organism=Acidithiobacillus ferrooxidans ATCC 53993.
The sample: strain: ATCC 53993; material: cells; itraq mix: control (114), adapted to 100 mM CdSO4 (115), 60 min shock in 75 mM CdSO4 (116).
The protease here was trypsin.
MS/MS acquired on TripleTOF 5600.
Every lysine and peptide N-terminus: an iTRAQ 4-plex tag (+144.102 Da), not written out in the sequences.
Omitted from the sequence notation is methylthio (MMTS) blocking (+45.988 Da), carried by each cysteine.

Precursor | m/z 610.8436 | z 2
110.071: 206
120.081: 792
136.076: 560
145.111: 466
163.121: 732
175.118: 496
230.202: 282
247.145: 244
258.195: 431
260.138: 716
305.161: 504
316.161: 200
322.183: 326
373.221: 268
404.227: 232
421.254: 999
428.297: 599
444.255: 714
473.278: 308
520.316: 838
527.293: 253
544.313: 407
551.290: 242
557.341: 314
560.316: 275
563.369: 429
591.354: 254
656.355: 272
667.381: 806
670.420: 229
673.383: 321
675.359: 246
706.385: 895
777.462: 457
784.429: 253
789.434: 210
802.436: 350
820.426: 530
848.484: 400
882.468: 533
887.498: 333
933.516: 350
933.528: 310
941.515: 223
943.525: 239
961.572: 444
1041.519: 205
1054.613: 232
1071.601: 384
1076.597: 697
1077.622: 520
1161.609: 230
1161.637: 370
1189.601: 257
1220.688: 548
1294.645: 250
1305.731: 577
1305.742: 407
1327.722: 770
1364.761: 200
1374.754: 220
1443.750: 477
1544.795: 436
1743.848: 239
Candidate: DLAILAFGTR
Match confidence: 0.90
Elemental formula: C53[13C]3H93N14[15N]O15 | Theoretical neutral mass: 1219.7047 Da | Precursor mass error: -26.2 ppm | Share of listed intensity explained: 20% | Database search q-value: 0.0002 | Species: Acidithiobacillus ferrooxidans | Observed mass: 1219.673 Da
Annotation:
110.071: 206 "?"
120.081: 792 "imm F"
136.076: 560 "?"
145.111: 466 "?"
163.121: 732 "?"
175.118: 496 "y1"
230.202: 282 "?"
247.145: 244 "?"
258.195: 431 "?"
260.138: 716 "b1"
305.161: 504 "?"
316.161: 200 "y3-NH3"
322.183: 326 "?"
373.221: 268 "b2"
404.227: 232 "?"
421.254: 999 "?"
428.297: 599 "?"
444.255: 714 "b3"
473.278: 308 "?"
520.316: 838 "?"
527.293: 253 "?"
544.313: 407 "?"
551.290: 242 "y5"
557.341: 314 "b4"
560.316: 275 "?"
563.369: 429 "?"
591.354: 254 "?"
656.355: 272 "?"
667.381: 806 "?"
670.420: 229 "b5"
673.383: 321 "?"
675.359: 246 "?"
706.385: 895 "?"
777.462: 457 "y7"
784.429: 253 "?"
789.434: 210 "?"
802.436: 350 "?"
820.426: 530 "?"
848.484: 400 "y8"
882.468: 533 "?"
887.498: 333 "?"
933.516: 350 "?"
933.528: 310 "?"
941.515: 223 "?"
943.525: 239 "?"
961.572: 444 "y9"
1041.519: 205 "?"
1054.613: 232 "?"
1071.601: 384 "?"
1076.597: 697 "?"
1077.622: 520 "?"
1161.609: 230 "?"
1161.637: 370 "?"
1189.601: 257 "?"
1220.688: 548 "?"
1294.645: 250 "?"
1305.731: 577 "?"
1305.742: 407 "?"
1327.722: 770 "?"
1364.761: 200 "?"
1374.754: 220 "?"
1443.750: 477 "?"
1544.795: 436 "?"
1743.848: 239 "?"